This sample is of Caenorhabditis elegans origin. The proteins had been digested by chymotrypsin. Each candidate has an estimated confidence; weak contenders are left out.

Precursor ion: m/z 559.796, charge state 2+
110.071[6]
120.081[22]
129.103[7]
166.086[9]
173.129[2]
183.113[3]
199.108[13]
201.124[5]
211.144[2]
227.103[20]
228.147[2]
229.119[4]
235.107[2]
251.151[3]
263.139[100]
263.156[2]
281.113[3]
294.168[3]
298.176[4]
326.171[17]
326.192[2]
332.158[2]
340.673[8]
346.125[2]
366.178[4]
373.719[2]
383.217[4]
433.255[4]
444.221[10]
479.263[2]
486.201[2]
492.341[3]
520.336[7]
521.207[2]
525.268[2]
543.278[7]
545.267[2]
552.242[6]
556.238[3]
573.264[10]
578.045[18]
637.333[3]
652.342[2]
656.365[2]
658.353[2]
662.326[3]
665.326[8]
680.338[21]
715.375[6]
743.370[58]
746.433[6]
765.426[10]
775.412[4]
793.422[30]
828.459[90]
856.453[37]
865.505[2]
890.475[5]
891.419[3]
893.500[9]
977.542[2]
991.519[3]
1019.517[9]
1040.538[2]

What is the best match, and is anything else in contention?
- ARTDEIGIPF, 0.99

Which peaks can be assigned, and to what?
120.081 -> Imm-F, 166.086 -> y1, 228.147 -> b2, 263.139 -> y2, 346.125 -> internal TDE, 444.221 -> b4, 545.267 -> a5, 556.238 -> b5-NH3, 573.264 -> b5, 715.375 -> a7, 743.370 -> b7, 828.459 -> a8, 856.453 -> b8

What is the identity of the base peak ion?
m/z 263.139 is identified as y2, representing the last 2 residues (PF), charge 1+.